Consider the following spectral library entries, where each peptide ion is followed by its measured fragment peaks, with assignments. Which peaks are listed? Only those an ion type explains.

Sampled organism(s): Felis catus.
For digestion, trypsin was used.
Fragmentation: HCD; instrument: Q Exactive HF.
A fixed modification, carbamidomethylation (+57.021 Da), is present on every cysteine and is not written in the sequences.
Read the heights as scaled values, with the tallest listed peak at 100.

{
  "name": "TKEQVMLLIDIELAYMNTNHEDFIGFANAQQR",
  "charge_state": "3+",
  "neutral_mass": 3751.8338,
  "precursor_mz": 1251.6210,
  "ms2": {"175.119": [63, "y1"], "201.123": [34, "int. ID-28"], "227.176": [25, "int. LL"], "228.134": [25, "int. QV"], "229.119": [26, "int. ID"], "230.151": [56, "b2"], "240.098": [28, "int. EQ-18"], "243.136": [25, "int. IE"], "245.132": [30, "int. ML"], "258.109": [44, "int. EQ"], "339.165": [35, "int. EQV-18"], "341.183": [38, "b3-18"], "357.178": [41, "int. EQV"], "358.162": [28, "int. DIE"], "470.219": [28, "b4-17"], "471.245": [38, "int. IDIE"], "487.249": [25, "b4"], "502.273": [28, "y4"], "569.293": [26, "b5-17"], "586.326": [31, "b5"], "616.323": [35, "y5"], "687.354": [43, "y6"], "891.446": [100, "y8"], "1004.535": [38, "y9"], "1151.600": [73, "y10"], "1266.628": [44, "y11"], "1395.669": [53, "y12"], "1532.732": [39, "y13"], "1646.787": [28, "y14"], "1992.894": [33, "y17"], "2155.962": [25, "y18"]}
}
How sure: 99%